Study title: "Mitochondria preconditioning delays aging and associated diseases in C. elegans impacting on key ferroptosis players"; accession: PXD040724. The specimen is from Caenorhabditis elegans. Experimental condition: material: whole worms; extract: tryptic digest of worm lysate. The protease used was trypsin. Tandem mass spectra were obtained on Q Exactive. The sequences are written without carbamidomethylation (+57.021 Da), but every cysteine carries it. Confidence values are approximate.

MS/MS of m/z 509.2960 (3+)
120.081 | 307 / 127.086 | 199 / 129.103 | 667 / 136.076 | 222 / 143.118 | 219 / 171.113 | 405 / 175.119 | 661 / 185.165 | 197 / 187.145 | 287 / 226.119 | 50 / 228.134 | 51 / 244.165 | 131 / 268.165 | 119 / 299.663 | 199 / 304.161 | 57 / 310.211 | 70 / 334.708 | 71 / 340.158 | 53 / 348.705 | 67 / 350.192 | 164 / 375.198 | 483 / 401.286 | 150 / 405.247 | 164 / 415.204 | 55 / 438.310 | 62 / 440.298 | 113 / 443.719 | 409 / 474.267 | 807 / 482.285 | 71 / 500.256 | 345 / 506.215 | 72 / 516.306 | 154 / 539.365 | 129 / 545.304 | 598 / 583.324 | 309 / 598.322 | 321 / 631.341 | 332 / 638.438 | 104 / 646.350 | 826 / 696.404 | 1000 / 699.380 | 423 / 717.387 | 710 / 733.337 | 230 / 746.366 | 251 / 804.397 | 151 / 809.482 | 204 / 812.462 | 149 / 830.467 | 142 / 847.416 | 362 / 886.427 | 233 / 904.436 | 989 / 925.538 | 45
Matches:
1) NGSKPVLIATAVAER, firm, 99%
Modifications: none; Molecular formula: C66H116N20O21; Mass error: +2.5 ppm; Share of listed intensity explained: 52%; Backbone bonds with an ion: 9 of 14; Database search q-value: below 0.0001; Order not shown by the fragments: N1-V6
Identified fragments: 143.118 internal AV-CO, 171.113 internal AV, 175.119 y1+, 304.161 y2+, 310.211 internal PVL, 348.705 b7++, 350.192 y7-H2O++, 375.198 y3+, 405.247 b8++, 438.310 internal KPVL, 474.267 y4+, 482.285 b10-H2O++, 545.304 y5+, 583.324 b6+, 646.350 y6+, 696.404 b7+, 699.380 y7-H2O+, 717.387 y7+, 809.482 b8+, 812.462 y8-H2O+, 830.467 y8+, 925.538 y9-H2O+